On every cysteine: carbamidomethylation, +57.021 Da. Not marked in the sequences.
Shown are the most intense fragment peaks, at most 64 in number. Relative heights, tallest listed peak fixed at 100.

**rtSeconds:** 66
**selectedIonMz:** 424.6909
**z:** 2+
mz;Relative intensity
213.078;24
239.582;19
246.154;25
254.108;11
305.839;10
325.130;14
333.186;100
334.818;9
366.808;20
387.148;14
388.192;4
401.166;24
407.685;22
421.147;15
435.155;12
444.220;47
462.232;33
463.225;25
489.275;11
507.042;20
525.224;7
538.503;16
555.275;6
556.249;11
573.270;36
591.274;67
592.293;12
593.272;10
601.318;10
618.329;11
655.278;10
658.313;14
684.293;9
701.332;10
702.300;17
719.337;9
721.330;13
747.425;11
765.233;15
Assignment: EQEESAR (firm, 99%)
Modified residues: none
Molecular formula: C32H53N11O16
Calculated monoisotopic mass: 847.3672 Da
Precursor error: +0.1 ppm
Source protein: Large ribosomal subunit protein bL19 (rplS, P58167)
Measured neutral mass: 847.367 Da
Specificity: one end was not made by the enzyme
Fragment annotation: 246.154 (y2); 333.186 (y3); 462.232 (y4); 591.274 (y5); 719.337 (y6); 387.148 (b3); 444.220 (y4-18); 573.270 (y5-18); 701.332 (y6-18); 702.300 (y6-17)

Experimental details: The sample is from Caulobacter vibrioides NA1000. Conditions of this sample: strain: NA1000; material: whole cells. The proteins underwent trypsin digestion. The peptides were measured on timsTOF Pro.